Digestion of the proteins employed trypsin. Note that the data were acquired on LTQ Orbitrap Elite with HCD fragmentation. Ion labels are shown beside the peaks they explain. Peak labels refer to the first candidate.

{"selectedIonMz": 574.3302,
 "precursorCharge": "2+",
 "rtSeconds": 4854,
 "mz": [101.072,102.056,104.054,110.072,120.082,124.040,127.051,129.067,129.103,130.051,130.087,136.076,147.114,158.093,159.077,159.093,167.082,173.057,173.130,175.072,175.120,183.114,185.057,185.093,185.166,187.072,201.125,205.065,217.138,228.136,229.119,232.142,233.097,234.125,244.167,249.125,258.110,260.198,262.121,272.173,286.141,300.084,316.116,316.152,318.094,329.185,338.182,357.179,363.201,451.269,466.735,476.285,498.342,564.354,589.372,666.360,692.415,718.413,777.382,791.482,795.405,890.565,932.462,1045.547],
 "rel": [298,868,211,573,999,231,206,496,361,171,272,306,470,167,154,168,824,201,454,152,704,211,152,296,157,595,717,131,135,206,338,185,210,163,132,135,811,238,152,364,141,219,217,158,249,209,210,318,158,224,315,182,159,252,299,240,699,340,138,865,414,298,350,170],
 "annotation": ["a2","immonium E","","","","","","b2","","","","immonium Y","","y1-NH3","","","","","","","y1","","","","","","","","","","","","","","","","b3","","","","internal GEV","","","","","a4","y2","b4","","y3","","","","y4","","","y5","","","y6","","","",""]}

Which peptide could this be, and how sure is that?
AGEVVQILYR
Estimated confidence: 99%
Looks chimeric with: EMGEEVLHEYTQVR (3+, m/z 573.94): y5 at 666.360, y6 at 795.405, y7 at 932.462, y8 at 1045.547